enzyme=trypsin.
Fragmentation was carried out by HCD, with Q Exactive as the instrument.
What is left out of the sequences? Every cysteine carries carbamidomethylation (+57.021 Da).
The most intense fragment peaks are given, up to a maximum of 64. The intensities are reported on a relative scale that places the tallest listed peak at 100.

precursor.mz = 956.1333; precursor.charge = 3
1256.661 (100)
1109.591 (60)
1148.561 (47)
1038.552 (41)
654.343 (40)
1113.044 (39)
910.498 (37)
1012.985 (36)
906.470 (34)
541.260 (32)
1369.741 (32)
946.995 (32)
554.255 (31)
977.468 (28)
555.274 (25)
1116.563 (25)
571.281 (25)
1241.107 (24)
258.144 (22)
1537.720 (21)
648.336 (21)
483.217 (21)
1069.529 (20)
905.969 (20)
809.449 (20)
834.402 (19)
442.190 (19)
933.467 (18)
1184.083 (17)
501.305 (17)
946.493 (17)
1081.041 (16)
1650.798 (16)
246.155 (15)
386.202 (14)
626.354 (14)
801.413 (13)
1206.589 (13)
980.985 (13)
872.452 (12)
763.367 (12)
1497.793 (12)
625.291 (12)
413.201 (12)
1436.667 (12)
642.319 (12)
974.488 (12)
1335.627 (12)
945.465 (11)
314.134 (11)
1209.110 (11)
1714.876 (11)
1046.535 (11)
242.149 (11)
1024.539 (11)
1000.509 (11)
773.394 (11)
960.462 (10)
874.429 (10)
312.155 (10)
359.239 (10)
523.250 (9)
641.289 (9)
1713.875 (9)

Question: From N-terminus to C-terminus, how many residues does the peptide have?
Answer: Its length is 27 residues.

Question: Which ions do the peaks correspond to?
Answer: y4-H2O++ (242.15) | b3 (258.14) | b4 (386.20) | b5-NH3 (483.22) | y4 (501.31) | b6-NH3 (554.26) | b6 (571.28) | b7-NH3 (625.29) | b7 (642.32) | y5 (648.34) | y6 (763.37) | y7 (834.40) | y8 (933.47) | y17-CH4SO++ (945.47) | y17++ (977.47) | y18-CH4SO++ (980.99) | y18++ (1012.99) | y19++ (1069.53) | y20-CH4SO++ (1081.04) | y20++ (1113.04) | y21-CH4SO++ (1116.56) | y21++ (1148.56) | y22++ (1184.08) | y10 (1206.59) | y23-CH4SO++ (1209.11) | y23++ (1241.11) | y11 (1335.63) | y12 (1436.67) | y13 (1537.72) | y14 (1650.80)

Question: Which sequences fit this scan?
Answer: SGLQNAASIAGM(+15.99)VLTTECIVADM(+15.99)PEKK [confident]

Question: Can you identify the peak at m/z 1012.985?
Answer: At m/z 1012.985 the ion is y18++, which denotes the last 18 residues (AGMVLTTECIVADMPEKK), charge 2+.

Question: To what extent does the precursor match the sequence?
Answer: Computed m/z 956.1380, giving -4.9 ppm error.